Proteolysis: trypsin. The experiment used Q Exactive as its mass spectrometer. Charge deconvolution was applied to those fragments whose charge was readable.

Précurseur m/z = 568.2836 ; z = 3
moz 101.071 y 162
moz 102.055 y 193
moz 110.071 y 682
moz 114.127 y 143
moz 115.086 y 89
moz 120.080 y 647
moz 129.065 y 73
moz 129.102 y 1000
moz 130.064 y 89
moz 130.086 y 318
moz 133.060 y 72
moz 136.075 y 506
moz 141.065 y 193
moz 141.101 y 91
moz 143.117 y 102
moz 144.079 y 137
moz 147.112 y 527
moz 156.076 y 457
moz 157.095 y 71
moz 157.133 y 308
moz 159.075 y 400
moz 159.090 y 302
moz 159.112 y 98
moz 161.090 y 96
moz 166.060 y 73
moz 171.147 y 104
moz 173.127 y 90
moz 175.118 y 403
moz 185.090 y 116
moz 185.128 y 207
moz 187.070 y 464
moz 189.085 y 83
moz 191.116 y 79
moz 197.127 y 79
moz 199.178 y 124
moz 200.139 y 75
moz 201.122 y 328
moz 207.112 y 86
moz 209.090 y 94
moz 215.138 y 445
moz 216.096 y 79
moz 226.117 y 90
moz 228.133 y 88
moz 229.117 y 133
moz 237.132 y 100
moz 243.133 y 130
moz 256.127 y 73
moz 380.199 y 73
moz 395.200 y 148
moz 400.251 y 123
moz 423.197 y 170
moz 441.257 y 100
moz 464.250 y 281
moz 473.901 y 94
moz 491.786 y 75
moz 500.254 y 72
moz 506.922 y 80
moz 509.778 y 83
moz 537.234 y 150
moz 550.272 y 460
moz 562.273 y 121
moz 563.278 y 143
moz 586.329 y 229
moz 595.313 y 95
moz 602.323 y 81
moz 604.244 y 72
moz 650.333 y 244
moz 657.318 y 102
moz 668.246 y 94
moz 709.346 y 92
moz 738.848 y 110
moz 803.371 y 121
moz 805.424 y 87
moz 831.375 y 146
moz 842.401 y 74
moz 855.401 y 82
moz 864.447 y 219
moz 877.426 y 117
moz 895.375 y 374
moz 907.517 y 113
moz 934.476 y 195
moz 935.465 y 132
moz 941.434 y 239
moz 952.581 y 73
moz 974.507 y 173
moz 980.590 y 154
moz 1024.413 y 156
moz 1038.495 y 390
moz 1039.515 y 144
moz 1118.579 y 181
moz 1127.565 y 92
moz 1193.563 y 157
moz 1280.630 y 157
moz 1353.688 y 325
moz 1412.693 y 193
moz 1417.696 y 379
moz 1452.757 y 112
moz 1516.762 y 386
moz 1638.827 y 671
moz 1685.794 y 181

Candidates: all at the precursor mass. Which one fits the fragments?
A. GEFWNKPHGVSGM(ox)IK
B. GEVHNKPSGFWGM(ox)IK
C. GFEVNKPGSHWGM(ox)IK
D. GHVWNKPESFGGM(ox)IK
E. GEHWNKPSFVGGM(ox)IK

Chosen: B (GEVHNKPSGFWGM(ox)IK). The b and y ions that match come to 4 for A, 11 for B, 3 for C, 2 for D and 4 for E.

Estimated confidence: almost certain
Annotated peaks: 147.11 = y1; 464.25 = y4; 650.33 = y5; 941.43 = y8; 1038.50 = y9; 1280.63 = y11; 1417.70 = y12; 709.35 = y12^2+; 1516.76 = y13; 187.07 = b2; 423.20 = b4; 537.23 = b5; 129.10 = y1-H2O; 130.09 = y1-NH3; 400.25 = y4-CH4SO; 586.33 = y5-CH4SO; 974.51 = y9-CH4SO; 1353.69 = y12-CH4SO; 1452.76 = y13-CH4SO; 159.08 = a2; 395.20 = a4; 562.27 = p-H2O^3+; 380.20 = int(HNK); 102.06 = immonium E; 110.07 = immonium H; 120.08 = immonium F; 159.09 = immonium W